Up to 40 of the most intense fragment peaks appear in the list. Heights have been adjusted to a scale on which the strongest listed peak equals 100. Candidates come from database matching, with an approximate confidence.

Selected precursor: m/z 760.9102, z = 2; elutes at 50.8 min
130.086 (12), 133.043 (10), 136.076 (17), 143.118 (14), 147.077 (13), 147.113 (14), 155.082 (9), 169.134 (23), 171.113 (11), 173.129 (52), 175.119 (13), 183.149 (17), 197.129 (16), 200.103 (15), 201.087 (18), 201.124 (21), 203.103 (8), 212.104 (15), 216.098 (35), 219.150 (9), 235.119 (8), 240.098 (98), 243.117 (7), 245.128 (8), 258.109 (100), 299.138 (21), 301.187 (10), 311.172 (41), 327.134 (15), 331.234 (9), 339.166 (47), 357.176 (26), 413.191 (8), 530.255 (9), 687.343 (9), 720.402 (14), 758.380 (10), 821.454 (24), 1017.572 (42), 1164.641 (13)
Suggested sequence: EQVFPVTGGFQALK - 99%
Calculated mass: 1519.8035 Da; Explained intensity: 66%; Protein match: Anthrax toxin receptor (ANTXR2, A0A3Q2KJU5); Species: Equus caballus; Measured neutral mass: 1519.806 Da; Residues the ladder does not order: E1-Q2, P5-V6, G8-Q11, A12-L13
Annotated peaks: {"y1-NH3": 130.09, "y1": 147.11, "int PV-CO": 169.13, "int VT-CO": 173.13, "int PV": 197.13, "int QA": 200.10, "int VT": 201.12, "int TGG": 216.10, "b2-H2O": 240.10, "int FP": 245.13, "b2": 258.11, "y3": 331.23, "b3-H2O": 339.17, "b3": 357.18, "y7": 720.40, "y8": 821.45, "y10": 1017.57, "y11": 1164.64}

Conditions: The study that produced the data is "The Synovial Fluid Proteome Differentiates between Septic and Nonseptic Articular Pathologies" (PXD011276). In terms of species, the sample is from Equus caballus. Synovial fluid treated with hyaluronidase, low-abundance proteins enriched with ProteoMiner beads, on-bead trypsin digestion with RapiGest; nano-LC C18 2 h gradient, Q Exactive HF positive DDA top12 HCD; Progenesis QI label-free quantification. Recorded for this sample: material: synovial fluid; health: osteoarthritis; extract: ProteoMiner low-abundance protein enrichment, on-bead tryptic digest. The digestion used trypsin.